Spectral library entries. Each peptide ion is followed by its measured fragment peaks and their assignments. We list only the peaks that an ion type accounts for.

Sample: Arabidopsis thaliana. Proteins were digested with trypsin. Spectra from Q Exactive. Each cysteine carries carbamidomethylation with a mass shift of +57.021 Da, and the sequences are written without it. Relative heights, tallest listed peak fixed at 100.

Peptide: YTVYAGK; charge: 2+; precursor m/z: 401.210
(72.082, 39%) "imm V"
(74.061, 7%) "imm T"
(84.081, 18%) "imm K-NH3"
(129.103, 24%) "y1-H2O"
(130.087, 7%) "y1-NH3"
(136.076, 100%) "imm Y"
(147.113, 9%) "y1"
(186.124, 5%) "y2-H2O"
(204.135, 15%) "y2"
(237.123, 19%) "a2"
(247.107, 7%) "b2-H2O"
(265.118, 7%) "b2"
(275.171, 22%) "y3"
(438.235, 20%) "y4"
(537.304, 16%) "y5"
(638.351, 12%) "y6"
Assignment confidence: almost certain

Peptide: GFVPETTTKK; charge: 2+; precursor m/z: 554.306
(84.045, 4%) "imm E-H2O"
(84.081, 26%) "imm K-NH3"
(102.056, 10%) "imm E"
(120.081, 25%) "imm F"
(129.102, 36%) "y1-H2O"
(130.086, 11%) "y1-NH3"
(147.113, 16%) "y1"
(177.102, 37%) "a2"
(199.109, 7%) "int. PE-CO"
(205.097, 76%) "b2"
(219.149, 20%) "int. FV-CO"
(227.102, 10%) "int. PE"
(247.144, 6%) "int. FV"
(304.166, 9%) "b3"
(402.726, 57%) "y7^2"
(452.262, 6%) "y8^2"
(578.350, 11%) "y5"
(658.342, 9%) "int. PETTTK"
(786.435, 7%) "y7-H2O"
(804.445, 100%) "y7"
(903.518, 7%) "y8"
Assignment confidence: almost certain

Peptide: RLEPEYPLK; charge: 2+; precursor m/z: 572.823
(84.081, 20%) "imm K-NH3"
(86.097, 12%) "imm L/I"
(129.102, 27%) "y1-H2O"
(130.087, 30%) "y1-NH3"
(136.076, 48%) "imm Y"
(147.113, 52%) "y1"
(183.149, 12%) "int. PL-CO"
(211.144, 9%) "int. PL"
(233.129, 9%) "int. YP-CO"
(260.198, 8%) "y2"
(261.123, 14%) "int. YP"
(357.249, 43%) "y3"
(394.701, 4%) "b6^2"
(399.236, 18%) "b3"
(443.225, 4%) "b7^2"
(520.312, 9%) "y4"
(597.337, 5%) "a5"
(608.305, 5%) "b5-NH3"
(625.330, 68%) "b5"
(746.406, 6%) "y6"
(760.397, 26%) "a6"
(771.371, 4%) "b6-NH3"
(788.394, 100%) "b6"
(970.534, 32%) "a8"
(998.530, 16%) "b8"
Assignment confidence: almost certain

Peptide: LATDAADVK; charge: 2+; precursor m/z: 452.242
(72.081, 21%) "imm V"
(74.061, 8%) "imm T"
(84.081, 32%) "imm K-NH3"
(86.097, 100%) "imm L/I"
(129.102, 39%) "y1-H2O"
(130.086, 9%) "y1-NH3"
(147.113, 19%) "y1"
(157.133, 28%) "a2"
(185.129, 20%) "b2"
(246.181, 15%) "y2"
(503.281, 5%) "y5"
(618.308, 6%) "y6"
(719.354, 19%) "y7"
(790.385, 8%) "y8"
Assignment confidence: almost certain